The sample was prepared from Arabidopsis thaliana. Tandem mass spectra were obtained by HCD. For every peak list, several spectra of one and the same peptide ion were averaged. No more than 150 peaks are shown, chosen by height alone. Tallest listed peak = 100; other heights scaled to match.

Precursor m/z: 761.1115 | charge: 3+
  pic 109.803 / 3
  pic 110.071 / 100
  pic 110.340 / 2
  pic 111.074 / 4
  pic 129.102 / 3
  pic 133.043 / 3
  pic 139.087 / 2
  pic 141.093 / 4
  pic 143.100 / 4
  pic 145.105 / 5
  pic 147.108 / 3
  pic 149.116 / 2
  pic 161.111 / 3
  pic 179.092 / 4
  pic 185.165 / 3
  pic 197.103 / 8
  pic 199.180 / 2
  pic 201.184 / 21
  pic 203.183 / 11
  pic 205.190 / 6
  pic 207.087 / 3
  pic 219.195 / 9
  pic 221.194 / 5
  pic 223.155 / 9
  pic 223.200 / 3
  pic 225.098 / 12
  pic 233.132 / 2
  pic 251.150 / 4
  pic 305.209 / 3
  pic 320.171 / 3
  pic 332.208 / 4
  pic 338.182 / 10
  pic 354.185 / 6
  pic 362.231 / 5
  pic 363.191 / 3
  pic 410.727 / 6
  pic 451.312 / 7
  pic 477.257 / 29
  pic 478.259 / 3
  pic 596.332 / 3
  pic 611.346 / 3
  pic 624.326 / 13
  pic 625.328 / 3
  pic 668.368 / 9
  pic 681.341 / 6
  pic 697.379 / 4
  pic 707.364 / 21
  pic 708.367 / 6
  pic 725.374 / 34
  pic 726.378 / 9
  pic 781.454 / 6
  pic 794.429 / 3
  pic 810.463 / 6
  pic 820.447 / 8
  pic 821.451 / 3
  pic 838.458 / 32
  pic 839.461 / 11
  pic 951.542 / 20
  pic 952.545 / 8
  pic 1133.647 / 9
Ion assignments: H immonium at 110.07 | b4 at 725.37 | b5 at 838.46 | b2 at 477.26 | b4-18 at 707.36 | b6 at 951.54 | b3 at 624.33 | int. SH at 225.10 | b5 M+1 at 839.46 | int. LSH at 338.18 | y3 at 668.37 | b8-18 at 1133.65 | int. HI-28 at 223.16 | b4 M+1 at 726.38 | int. SH-28 at 197.10 | b6 M+1 at 952.55 | b5-18 at 820.45 | y1 at 451.31 | y4 at 781.45 | a5 at 810.46 | b4-18 M+1 at 708.37 | b1 at 362.23 | a4 at 697.38 | H immonium M+1 at 111.07 | int. HI at 251.15 | b2 M+1 at 478.26 | b5-18 M+1 at 821.45 | y2 at 611.35 | a3 at 596.33 | b3 M+1 at 625.33 | int. SH-18 at 207.09 | intact tag at 305.21 | C(cam) immonium at 133.04 | int. LSH-18 at 320.17
Ranked matches:
1. (itraq8)-GDFTILLSHIVLGC(cam)K(itraq8), probability 99%
Chemical formula: C90[13C]14H173N25[15N]2O27S; Theoretical neutral mass: 2280.3125 Da; Bond coverage: 10 of 14; Source protein: Fructose-1,6-bisphosphatase, cytosolic (CYFBP, Q9MA79); Organism: Arabidopsis thaliana; Order taken from the database: L7-V11